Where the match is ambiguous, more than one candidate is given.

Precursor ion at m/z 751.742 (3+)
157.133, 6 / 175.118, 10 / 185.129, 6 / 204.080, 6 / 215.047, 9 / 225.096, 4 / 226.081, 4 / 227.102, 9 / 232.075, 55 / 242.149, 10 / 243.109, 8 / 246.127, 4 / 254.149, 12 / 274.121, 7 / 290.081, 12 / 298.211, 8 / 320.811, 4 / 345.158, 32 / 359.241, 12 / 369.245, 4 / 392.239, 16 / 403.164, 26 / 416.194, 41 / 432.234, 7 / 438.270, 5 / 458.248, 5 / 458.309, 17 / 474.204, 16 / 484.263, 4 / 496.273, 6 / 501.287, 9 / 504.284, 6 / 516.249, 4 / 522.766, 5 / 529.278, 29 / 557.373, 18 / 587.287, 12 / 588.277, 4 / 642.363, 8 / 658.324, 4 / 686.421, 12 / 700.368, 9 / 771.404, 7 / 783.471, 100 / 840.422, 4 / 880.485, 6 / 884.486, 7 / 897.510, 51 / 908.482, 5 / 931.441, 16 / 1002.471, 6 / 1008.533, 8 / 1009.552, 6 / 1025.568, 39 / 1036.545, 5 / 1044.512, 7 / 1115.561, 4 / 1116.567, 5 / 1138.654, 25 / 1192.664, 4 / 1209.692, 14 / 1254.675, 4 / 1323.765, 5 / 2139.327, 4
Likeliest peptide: AC(+57.02)IAIIC(+57.02)ELALQNPEVVALR
Certainty: 99%
Runners-up: n/a
Modified residues: carbamidomethylation on C2 and carbamidomethylation on C7
Chemical formula: C98H169N27O29S2
Explained intensity: 84%
Bonds covered: 16 of 19
From protein: Rapamycin-insensitive companion of mTOR (RICTOR, Q6R327)
Location: 186-205
Organism: Homo sapiens
Marked peaks: {"y7": 783.47, "b2": 232.08, "y8": 897.51, "b4": 416.19, "y9": 1025.57, "b3": 345.16, "b5": 529.28, "internal IC(+57.02)E": 403.16, "y10": 1138.65, "y5": 557.37, "y4": 458.31, "b8": 931.44, "internal C(+57.02)ELA": 474.20, "y7^2": 392.24, "y11": 1209.69, "y3": 359.24, "internal C(+57.02)E": 290.08, "y6": 686.42, "y1": 175.12, "internal LQ": 242.15, "internal PE": 227.10, "a5": 501.29, "internal QN": 243.11, "y9-NH3": 1008.53, "internal IAI": 298.21, "b6": 642.36, "internal C(+57.02)I": 274.12, "b9": 1044.51, "internal IA": 185.13, "y9-NH3 13C": 1009.55, "a2": 204.08, "y9-H2O^2": 504.28, "internal PEVVA": 496.27, "y8-NH3": 880.49, "internal IA-CO": 157.13, "internal C(+57.02)IAI": 458.25, "b10 13C": 1116.57, "b10": 1115.56, "internal IIC(+57.02)E": 516.25, "y11-NH3": 1192.66, "internal C(+57.02)I-CO": 246.13}

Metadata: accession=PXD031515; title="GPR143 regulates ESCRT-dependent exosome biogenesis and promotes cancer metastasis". This sample is of Homo sapiens origin. The instrument used was Q Exactive.